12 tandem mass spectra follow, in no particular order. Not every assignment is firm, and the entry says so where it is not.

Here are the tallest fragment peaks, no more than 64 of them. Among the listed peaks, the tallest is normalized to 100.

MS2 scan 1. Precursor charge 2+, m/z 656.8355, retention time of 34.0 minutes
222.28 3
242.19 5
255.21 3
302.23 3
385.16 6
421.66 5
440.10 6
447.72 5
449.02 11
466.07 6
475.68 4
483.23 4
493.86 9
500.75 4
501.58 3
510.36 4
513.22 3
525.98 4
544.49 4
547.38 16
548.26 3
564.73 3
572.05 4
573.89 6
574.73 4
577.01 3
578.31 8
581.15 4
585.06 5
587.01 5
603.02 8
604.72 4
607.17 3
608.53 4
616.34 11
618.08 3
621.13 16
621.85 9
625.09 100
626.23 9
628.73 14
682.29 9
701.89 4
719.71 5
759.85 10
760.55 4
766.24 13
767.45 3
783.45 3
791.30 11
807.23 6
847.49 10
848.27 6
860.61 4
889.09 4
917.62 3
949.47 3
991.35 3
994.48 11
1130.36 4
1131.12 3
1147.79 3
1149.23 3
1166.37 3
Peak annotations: 547.38 y5, 847.49 y8 +GKD, 994.48 y9 +F, 466.07 b3 +(+57.02)-M(+15.99)NF, 766.24 b6 +GKD, 242.19 y2-H2O, 449.02 b3-NH3, 548.26 y5+i
Hits:
  (+57.02)-M(+15.99)NFGKDVSTLK: 0.35

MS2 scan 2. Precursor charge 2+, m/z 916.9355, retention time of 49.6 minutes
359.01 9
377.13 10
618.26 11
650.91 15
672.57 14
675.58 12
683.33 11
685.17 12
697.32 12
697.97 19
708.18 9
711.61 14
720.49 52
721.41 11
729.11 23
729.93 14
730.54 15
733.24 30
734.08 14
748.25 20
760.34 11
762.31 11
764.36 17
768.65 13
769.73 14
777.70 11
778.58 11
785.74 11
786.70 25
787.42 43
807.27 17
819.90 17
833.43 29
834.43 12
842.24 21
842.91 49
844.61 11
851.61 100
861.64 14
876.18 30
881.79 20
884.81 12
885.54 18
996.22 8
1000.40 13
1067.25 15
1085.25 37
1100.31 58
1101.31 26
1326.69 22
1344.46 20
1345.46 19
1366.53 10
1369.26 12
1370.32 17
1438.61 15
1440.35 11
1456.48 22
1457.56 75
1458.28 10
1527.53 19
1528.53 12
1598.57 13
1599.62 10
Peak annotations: 733.24 y6, 1085.25 y9 +GH(+57.02)T, 685.17 y12^2 +GNL, 1456.48 y13 +S, 1527.53 y14 +A, 764.36 y14^2, 1598.57 y15 +A, 377.13 b4, 748.25 b8, 1100.31 b11 +GH(+57.02)T, 1344.46 b13 +PF, 1457.56 b14 +L, 786.70 b15^2 +D, 851.61 b16^2 +E, 359.01 b4-H2O, 734.08 y6+i, 1101.31 b11+i, 1345.46 b13+i, 1528.53 y14+i, 1599.62 y15+i
Hits:
  SM(+15.99)AASGNLGH(+57.02)TPFLDEL: 0.75

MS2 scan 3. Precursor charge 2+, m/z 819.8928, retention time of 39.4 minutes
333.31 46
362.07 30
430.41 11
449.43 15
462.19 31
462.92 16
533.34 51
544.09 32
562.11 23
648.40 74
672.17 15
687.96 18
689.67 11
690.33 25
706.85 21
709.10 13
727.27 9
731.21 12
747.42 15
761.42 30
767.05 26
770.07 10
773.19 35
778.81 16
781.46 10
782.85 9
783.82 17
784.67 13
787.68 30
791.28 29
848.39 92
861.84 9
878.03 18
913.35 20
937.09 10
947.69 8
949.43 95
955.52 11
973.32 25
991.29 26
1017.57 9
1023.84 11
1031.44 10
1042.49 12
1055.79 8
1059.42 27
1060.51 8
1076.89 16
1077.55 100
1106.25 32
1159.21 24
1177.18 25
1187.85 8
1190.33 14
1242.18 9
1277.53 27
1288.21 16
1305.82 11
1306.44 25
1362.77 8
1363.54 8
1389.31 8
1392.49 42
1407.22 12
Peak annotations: no assignments
Hits: unknown

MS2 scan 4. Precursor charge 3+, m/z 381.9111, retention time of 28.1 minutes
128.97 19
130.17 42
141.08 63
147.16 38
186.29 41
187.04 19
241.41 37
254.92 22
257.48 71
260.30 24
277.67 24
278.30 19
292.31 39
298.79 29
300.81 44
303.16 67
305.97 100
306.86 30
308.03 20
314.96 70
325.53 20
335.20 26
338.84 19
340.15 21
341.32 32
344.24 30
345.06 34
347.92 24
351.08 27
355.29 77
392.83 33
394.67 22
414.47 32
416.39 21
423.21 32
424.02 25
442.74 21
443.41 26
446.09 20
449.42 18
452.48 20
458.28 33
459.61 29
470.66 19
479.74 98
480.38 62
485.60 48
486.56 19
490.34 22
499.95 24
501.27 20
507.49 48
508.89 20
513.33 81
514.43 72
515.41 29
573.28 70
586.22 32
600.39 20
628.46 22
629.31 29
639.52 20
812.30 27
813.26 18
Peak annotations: 147.16 y1 +K, 260.30 y2 +I, 458.28 y4 +VV, 573.28 y5 +D, 351.08 y6^2 +K, 394.67 y7^2 +S, 423.21 y8^2 +G, 479.74 y9^2 +L, 186.29 b1 +(+57.02)-K, 442.74 b8^2, 341.32 y3-H2O, 490.34 b9-H2O^2
Hits:
  (+57.02)-KLGSKDVVIK: 0.70
  K(+57.02)LGSKDVVIK: 0.20
Protein: Succinate--CoA ligase [ADP-forming] subunit beta, mitochondrial (Sucla2, Q9Z2I9)

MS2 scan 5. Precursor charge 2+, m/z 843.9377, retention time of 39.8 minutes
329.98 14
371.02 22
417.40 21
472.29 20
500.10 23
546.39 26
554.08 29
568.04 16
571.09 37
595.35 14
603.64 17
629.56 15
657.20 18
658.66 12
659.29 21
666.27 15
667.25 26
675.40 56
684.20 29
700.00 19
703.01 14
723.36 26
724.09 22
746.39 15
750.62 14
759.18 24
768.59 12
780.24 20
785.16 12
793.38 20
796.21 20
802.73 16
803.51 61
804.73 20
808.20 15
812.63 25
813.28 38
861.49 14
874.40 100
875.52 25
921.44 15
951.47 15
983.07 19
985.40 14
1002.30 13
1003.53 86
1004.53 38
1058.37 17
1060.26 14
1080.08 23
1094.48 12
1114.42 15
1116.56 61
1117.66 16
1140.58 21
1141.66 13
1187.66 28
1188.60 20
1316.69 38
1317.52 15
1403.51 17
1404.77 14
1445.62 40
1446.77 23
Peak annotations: 417.40 y3 +LER, 546.39 y4 +E, 675.40 y5 +E, 803.51 y6 +K, 874.40 y7 +A, 1003.53 y8 +E, 1116.56 y9 +L, 1187.66 y10 +A, 1316.69 y11 +E, 1445.62 y12 +E, 723.36 y12^2, 371.02 b3 +(+57.02)-ALE, 500.10 b4 +E, 571.09 b5 +A, 684.20 b6 +L, 813.28 b7 +E, 657.20 y5-H2O, 666.27 b6-H2O, 472.29 a4, 875.52 y7+i, 1004.53 y8+i, 1117.66 y9+i, 1188.60 y10+i, 1317.52 y11+i, 1446.77 y12+i
Hits:
  (+57.02)-ALEEALEAKEELER: 0.70

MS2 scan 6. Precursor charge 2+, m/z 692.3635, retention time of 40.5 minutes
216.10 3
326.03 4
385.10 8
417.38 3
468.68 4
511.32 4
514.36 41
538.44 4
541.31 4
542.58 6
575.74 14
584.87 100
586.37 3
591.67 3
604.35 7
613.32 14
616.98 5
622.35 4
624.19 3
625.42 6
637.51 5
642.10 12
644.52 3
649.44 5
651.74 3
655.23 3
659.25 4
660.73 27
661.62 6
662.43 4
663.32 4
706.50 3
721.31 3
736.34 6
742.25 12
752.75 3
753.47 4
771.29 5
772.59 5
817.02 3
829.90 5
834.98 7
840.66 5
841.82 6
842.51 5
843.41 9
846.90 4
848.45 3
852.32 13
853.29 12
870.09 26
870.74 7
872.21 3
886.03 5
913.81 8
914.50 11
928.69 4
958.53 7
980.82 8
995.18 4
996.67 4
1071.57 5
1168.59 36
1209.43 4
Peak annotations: 417.38 y3 +LER, 514.36 y4 +P, 613.32 y5 +V, 742.25 y6 +E, 843.41 y7 +T, 958.53 y8 +D, 1071.57 y9 +L, 1168.59 y10 +P, 584.87 y10^2, 216.10 b2 +(+57.02)-GT, 541.31 b5 +PLD, 642.10 b6 +T, 771.29 b7 +E, 870.09 b8 +V, 1209.43 b11 +PLE, 575.74 y10-H2O^2, 624.19 b6-H2O, 852.32 b8-H2O
Hits:
  (+57.02)-GTPLDTEVPLER: 0.70

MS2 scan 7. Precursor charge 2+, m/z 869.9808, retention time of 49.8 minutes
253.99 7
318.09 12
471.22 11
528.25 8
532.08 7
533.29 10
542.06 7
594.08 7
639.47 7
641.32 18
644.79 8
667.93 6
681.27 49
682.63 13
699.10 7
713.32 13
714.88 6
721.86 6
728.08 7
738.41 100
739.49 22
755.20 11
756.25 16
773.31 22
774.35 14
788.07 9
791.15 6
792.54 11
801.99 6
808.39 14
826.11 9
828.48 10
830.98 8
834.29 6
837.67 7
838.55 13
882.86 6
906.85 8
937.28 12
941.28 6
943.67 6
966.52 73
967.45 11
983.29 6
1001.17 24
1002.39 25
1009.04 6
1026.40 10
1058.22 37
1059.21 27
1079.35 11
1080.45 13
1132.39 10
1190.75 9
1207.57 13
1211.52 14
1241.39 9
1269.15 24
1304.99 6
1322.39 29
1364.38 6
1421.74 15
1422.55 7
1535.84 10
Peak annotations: no assignments
Hits: unidentified

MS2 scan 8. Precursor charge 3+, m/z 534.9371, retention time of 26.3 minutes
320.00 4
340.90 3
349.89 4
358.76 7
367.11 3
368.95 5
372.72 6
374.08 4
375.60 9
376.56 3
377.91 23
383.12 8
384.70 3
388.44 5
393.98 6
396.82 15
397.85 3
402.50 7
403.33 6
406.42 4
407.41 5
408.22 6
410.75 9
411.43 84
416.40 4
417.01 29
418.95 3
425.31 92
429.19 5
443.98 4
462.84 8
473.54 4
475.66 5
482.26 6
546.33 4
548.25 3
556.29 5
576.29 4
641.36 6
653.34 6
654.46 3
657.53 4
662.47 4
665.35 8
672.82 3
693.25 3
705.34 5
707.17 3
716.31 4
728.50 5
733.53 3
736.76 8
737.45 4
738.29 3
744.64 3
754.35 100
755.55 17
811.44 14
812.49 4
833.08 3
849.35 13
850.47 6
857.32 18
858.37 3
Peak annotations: 754.35 y6, 377.91 y6^2, 411.43 b3 +(+57.02)-SEH, 653.34 b5 +KN, 375.60 b6^2 +P, 849.35 b7 +V, 425.31 b7^2, 755.55 y6+i, 850.47 b7+i
Hits:
  (+57.02)-SEHKNPVPQC(+57.02)PPR: 0.60
  SE(+57.02)HKNPVPQC(+57.02)PPR: 0.10

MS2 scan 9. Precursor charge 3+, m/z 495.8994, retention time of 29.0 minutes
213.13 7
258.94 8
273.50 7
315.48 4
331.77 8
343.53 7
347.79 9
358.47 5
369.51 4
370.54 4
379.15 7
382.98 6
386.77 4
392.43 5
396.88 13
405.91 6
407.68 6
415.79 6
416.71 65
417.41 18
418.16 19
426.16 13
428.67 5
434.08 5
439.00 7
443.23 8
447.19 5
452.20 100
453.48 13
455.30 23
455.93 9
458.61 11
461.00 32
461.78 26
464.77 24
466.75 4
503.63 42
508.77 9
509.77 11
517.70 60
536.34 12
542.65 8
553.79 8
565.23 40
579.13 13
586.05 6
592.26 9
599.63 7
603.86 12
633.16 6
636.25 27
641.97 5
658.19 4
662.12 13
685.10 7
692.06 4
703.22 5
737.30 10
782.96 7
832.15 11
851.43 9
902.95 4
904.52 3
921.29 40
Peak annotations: 452.20 y3 +YNR, 565.23 y4 +L, 636.25 y5 +A, 392.43 y6^2 +M(+15.99), 443.23 y11^3, 703.22 b6, 921.29 b8 +M(+15.99)A, 461.00 b8^2, 517.70 b9^2 +L, 416.71 b7-H2O^2, 508.77 b9-H2O^2, 426.16 b3-H2O or b7^2
Hits:
  (+57.02)-TREGDSM(+15.99)ALYNR: 0.30
  TREGD(+57.02)SM(+15.99)ALYNR: 0.15
  TRE(+57.02)GDSM(+15.99)ALYNR: 0.10

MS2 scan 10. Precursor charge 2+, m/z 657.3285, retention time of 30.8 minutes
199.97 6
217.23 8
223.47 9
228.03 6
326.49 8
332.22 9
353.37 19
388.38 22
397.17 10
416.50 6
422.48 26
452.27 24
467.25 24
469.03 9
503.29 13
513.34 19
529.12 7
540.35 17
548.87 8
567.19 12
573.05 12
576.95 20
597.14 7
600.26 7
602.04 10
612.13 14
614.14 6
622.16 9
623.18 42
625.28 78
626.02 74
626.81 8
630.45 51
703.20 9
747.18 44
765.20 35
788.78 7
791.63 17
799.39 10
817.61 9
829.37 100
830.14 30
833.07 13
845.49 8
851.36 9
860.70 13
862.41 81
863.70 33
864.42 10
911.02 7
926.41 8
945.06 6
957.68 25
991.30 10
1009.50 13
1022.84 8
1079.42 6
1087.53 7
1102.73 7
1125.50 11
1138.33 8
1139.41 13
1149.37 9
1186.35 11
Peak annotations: 452.27 y4, 567.19 y5 +D, 829.37 y7 +YV, 228.03 b2 +(+57.02)-IG, 862.41 b7, 1009.50 b8 +M(+15.99), 548.87 b9^2 +S, 1125.50 y10-H2O, 467.25 b4-H2O, 845.49 b7-NH3, 1079.42 b9-NH3
Hits:
  (+57.02)-IGEKYVDM(+15.99)SAK: 0.70

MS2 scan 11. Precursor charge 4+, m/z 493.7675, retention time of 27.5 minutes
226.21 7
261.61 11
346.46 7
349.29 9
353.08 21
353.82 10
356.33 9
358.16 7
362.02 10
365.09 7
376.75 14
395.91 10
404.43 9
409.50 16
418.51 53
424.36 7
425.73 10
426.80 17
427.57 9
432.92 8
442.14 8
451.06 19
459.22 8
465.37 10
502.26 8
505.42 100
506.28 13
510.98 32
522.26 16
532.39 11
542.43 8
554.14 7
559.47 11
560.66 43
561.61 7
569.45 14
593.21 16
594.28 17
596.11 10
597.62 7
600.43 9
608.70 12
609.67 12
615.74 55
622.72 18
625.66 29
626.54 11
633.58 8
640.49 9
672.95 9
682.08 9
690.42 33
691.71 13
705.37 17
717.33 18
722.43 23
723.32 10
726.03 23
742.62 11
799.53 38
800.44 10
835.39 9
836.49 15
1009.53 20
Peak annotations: 600.43 y5, 799.53 y7 +AQ, 1009.53 y9 +PL, 505.42 y9^2, 569.45 y10^2 +Q, 690.42 y12^2 +EI, 726.03 y13^2 +A, 615.74 y17^3, 451.06 b4, 226.21 b4^2, 522.26 b5 +A, 261.61 b5^2, 593.21 b6 +A, 722.43 b7 +E, 362.02 b7^2, 835.39 b8 +I, 418.51 b8^2, 622.72 b12^2, 705.37 b7-NH3, 723.32 b7+i, 800.44 y7+i
Hits:
  KGQHAAEIQPLAQSH(+57.02)ATK: 0.65

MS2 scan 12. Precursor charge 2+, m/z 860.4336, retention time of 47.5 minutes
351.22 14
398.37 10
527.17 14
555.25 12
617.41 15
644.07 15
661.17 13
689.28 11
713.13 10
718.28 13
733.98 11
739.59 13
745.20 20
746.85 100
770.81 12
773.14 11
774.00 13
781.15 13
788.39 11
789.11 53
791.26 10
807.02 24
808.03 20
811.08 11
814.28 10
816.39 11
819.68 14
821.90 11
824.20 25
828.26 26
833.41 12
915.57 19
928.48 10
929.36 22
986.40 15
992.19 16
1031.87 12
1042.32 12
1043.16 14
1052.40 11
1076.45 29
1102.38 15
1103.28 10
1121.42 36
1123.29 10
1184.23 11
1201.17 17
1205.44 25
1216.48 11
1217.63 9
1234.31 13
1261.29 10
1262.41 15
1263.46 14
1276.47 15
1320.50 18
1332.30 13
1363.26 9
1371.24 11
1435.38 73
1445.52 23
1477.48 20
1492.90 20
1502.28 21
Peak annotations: 745.20 y6, 915.57 y8 +GL, 986.40 y9 +A, 1262.41 y11 +EM(+15.99), 746.85 y13^2 +TE, 1276.47 b11, 555.25 y5-H2O, 1263.46 y11+i
Hits:
  NLTEEM(+15.99)AGLD(+57.02)EIIAK: 0.15
  (+57.02)-NLTEEM(+15.99)AGLDEIIAK: 0.10
  NLTEEM(+15.99)AGLDE(+57.02)IIAK: 0.05

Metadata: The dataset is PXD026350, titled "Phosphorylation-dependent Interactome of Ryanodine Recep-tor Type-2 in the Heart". Sample organism: Mus musculus. Conditions of this sample: material: heart ventricle lysate. Enzyme used for proteolysis: trypsin. Acquisition details: instrument LTQ Orbitrap Discovery, fragmentation CID. Fragment masses are of low resolution, good to about 0.5 m/z.